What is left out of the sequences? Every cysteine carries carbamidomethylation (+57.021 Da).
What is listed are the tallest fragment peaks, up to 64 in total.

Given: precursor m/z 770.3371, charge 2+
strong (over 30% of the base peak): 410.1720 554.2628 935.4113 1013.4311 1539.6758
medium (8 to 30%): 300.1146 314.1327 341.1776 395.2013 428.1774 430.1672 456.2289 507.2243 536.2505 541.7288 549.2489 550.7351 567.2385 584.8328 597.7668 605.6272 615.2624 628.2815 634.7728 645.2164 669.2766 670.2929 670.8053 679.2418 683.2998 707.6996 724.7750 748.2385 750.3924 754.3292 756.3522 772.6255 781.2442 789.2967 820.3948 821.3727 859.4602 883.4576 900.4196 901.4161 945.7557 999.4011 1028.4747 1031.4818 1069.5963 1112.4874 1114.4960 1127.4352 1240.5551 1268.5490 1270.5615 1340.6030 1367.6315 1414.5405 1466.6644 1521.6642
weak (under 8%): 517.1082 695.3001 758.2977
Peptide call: DPSQIDSNEPYM[Oxidation]K
Match confidence: 90%
Elemental formula: C64H98N16O26S; Calculated monoisotopic mass: 1538.6559 Da; Precursor error: +2.4 ppm; Protein match: Eukaryotic translation initiation factor 3 subunit I (Eif3i, Q9QZD9); Residues: 129-141; Observed mass: 1538.660 Da; Residues whose order the peaks leave open: D1-S3, D6-N8, P10-K13
Ion assignments: {"y4": 554.2628, "y5": 683.2998, "y8": 999.4011, "y9": 1112.4874, "y10": 1240.5551, "b3": 300.1146, "b4": 428.1774, "y4-H2O": 536.2505, "y8-CH4SO": 935.4113, "b4-H2O": 410.1720}

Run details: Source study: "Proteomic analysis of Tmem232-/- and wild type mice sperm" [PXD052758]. The sample originates from Mus musculus. Recorded for this sample: material: sperm from caudal epididymis; time: 8 weeks old; multiplexed genotypes: Tmem232 knockout and wild type. Protease used: trypsin. Instrument = timsTOF Pro. Where isotope peaks gave a fragment's charge, it was converted to its singly charged m/z.